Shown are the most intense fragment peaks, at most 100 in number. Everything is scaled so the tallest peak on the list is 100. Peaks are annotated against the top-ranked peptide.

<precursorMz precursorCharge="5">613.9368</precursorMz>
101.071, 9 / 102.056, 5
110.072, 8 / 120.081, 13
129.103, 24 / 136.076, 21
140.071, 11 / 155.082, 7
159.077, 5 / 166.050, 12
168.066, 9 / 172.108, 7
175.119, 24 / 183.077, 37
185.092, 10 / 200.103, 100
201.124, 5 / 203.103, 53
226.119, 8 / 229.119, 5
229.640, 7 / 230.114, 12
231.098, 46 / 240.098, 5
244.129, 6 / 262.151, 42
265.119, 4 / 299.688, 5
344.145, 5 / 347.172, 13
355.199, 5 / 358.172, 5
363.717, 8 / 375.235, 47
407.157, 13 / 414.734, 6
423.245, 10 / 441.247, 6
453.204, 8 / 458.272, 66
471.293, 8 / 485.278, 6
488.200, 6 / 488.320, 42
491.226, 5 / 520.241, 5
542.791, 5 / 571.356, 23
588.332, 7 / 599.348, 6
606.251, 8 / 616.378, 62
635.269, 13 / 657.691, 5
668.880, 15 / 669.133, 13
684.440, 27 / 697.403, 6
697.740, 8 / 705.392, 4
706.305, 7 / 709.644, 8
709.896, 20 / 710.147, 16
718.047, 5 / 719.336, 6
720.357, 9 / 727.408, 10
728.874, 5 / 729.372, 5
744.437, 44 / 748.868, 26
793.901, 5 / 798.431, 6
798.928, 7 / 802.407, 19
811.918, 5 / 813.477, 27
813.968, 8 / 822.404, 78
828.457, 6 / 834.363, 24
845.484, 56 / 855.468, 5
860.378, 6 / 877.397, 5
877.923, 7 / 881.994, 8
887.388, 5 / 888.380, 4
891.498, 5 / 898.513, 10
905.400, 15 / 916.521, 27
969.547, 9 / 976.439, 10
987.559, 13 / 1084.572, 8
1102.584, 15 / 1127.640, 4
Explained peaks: y1 175.119, y4 458.272, y4^2 229.640, y5 571.356, y6 684.440, y7 813.477, y8^2 471.293, y10 1127.640, y16^2 881.994, y16^3 588.332, y19^3 697.403, y24^3 891.498, b2 231.098, b7 877.397, y3-18^2 172.108, y4-17 441.247, a2 203.103, int PEK 355.199, imm(Q) 101.071, imm(E) 102.056, imm(H) 110.072, imm(Y) 136.076, y19^3 M+1 697.740
Likeliest peptide: TEYPEKEVTLIHSQVALADKELLPSVR (confidence 90%)
Mods: none; Theoretical neutral mass: 3064.6445 Da; Share of listed intensity explained: 25%; Taxon: Homo sapiens; Stretches of unproven order: T1-E2, P4-E7, T9-I11, H12-L17, A18-D19, P24-V26

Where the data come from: The analysed material came from Homo sapiens. Experimental condition: material: kidney tissue; method: LC-MS/MS, Q Exactive HF. Digestion of the proteins employed trypsin. Dissociation method: HCD.